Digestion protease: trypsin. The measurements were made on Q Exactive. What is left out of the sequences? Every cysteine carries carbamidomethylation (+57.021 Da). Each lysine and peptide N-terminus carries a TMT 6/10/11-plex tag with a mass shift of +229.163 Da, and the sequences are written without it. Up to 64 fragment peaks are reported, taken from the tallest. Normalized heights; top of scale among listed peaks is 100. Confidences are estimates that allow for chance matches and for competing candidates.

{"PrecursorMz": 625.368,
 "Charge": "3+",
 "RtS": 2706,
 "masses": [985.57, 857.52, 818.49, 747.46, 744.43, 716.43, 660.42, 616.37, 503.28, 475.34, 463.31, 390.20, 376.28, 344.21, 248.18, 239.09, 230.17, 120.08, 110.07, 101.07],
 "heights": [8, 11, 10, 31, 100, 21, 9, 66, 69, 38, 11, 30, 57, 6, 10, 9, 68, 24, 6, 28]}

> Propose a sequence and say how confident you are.
1) CLLQIQAASGQVK (0.99)

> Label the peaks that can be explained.
101.07 (Imm-Q), 230.17 (tag ion), 376.28 (y1+), 390.20 (b1+), 475.34 (y2+), 503.28 (b2+), 616.37 (b3+), 660.42 (y4+), 716.43 (a4+), 744.43 (b4+), 747.46 (y5+), 818.49 (y6+), 857.52 (b5+), 985.57 (b6+)

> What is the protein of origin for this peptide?
Mitochondrial carnitine/acylcarnitine carrier protein (slc25a20, Q6P5K6), residues 135 to 147.

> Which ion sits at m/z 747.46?
For m/z 747.46, the assignment is y5+: the last 5 residues (SGQVK), charge 1+.

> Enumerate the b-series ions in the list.
b1, b2, b3, b4, b5 and b6.

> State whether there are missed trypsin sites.
No.